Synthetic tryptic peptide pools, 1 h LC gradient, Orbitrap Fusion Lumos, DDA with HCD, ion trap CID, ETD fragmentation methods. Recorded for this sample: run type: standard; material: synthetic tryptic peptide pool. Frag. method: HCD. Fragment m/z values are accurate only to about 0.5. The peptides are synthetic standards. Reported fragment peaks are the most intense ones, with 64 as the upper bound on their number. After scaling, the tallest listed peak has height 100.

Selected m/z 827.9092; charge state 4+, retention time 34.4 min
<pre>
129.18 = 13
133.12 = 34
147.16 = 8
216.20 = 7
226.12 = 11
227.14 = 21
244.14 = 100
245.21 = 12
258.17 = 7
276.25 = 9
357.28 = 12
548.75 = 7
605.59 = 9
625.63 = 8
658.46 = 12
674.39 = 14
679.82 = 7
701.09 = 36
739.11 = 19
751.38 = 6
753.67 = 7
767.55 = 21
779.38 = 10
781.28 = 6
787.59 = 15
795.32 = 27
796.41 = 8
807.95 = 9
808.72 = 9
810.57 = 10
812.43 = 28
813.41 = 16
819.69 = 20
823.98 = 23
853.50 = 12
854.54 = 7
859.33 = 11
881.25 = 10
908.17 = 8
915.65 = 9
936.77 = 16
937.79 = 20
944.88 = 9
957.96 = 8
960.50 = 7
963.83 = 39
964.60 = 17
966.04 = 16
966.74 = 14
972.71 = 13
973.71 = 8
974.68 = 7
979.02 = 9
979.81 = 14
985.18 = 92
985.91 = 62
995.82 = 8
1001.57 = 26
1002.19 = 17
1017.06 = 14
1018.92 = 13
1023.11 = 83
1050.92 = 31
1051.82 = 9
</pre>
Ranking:
1. DQLGSSFHSHLPELHM[Oxidation]FQTQGKIGNQVEK (99%)
Molecular formula: C144H222N42O46S
Error: +1.0 ppm
Explained intensity: 46%
Order not fixed by the main ion series: D1-Q2, S5-H10, M16-Q20, G24-V27
Peak assignments:
<pre>
129.18 = 13 y1-H2O
133.12 = 34 unassigned
147.16 = 8 y1
216.20 = 7 a2
226.12 = 11 b2-H2O
227.14 = 21 b2-NH3
244.14 = 100 b2
245.21 = 12 unassigned
258.17 = 7 y2-H2O
276.25 = 9 y2
357.28 = 12 b3 or y3-H2O
548.75 = 7 b10^2
605.59 = 9 b11^2
625.63 = 8 y16^3
658.46 = 12 unassigned
674.39 = 14 y6
679.82 = 7 unassigned
701.09 = 36 y18^3
739.11 = 19 unassigned
751.38 = 6 unassigned
753.67 = 7 unassigned
767.55 = 21 unassigned
779.38 = 10 unassigned
781.28 = 6 unassigned
787.59 = 15 y7
795.32 = 27 unassigned
796.41 = 8 unassigned
807.95 = 9 unassigned
808.72 = 9 unassigned
810.57 = 10 unassigned
812.43 = 28 y14^2
813.41 = 16 unassigned
819.69 = 20 unassigned
823.98 = 23 unassigned
853.50 = 12 unassigned
854.54 = 7 unassigned
859.33 = 11 unassigned
881.25 = 10 y15^2
908.17 = 8 b16-H2O^2 or y23^3
915.65 = 9 y8
936.77 = 16 unassigned
937.79 = 20 y16^2
944.88 = 9 unassigned
957.96 = 8 unassigned
960.50 = 7 unassigned
963.83 = 39 unassigned
964.60 = 17 unassigned
966.04 = 16 y25^3
966.74 = 14 unassigned
972.71 = 13 y9
973.71 = 8 y9 13C
974.68 = 7 unassigned
979.02 = 9 b26^3 or y26-H2O^3
979.81 = 14 unassigned
985.18 = 92 y26^3
985.91 = 62 unassigned
995.82 = 8 unassigned
1001.57 = 26 unassigned
1002.19 = 17 y17^2
1017.06 = 14 unassigned
1018.92 = 13 unassigned
1023.11 = 83 unassigned
1050.92 = 31 y18^2
1051.82 = 9 unassigned
</pre>